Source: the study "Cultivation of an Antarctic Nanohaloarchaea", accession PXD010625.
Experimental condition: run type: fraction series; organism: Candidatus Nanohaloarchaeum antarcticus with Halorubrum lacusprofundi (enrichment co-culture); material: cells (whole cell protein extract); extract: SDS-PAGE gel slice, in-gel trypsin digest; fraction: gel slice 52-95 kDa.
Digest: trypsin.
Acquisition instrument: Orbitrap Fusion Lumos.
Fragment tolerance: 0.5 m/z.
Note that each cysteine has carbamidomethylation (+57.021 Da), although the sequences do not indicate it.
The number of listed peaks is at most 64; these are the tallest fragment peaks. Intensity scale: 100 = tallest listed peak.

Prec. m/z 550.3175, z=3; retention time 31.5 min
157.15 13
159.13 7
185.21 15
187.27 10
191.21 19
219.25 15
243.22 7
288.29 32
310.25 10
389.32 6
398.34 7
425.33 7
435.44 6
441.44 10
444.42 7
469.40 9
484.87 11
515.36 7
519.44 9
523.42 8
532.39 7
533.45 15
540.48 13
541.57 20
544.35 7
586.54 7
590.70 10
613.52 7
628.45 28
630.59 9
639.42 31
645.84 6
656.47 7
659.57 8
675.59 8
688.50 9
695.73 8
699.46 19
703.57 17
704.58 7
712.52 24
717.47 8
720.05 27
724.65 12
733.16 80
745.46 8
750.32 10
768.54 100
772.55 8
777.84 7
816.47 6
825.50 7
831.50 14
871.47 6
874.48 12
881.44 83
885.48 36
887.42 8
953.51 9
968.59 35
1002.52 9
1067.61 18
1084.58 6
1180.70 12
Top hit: LAGGAVLVHETLNQVK, probability 0.99
Formula: C73H125N21O22 | Error: -0.1 ppm | Intensity explained: 32% | Bond coverage: 6 of 15 | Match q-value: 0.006 | Precursor neutral mass: 1647.931 Da | Residues the ladder does not order: G3-V6, E10-K16
Assignments: a2 = 157.15, b2 = 185.21, b6 = 469.40, y8++ = 484.87, p-H2O+++ = 544.35, y10++ = 590.70, y14++ = 733.16, y15++ = 768.54, y7 = 831.50, y8 = 968.59, y9 = 1067.61, y10 = 1180.70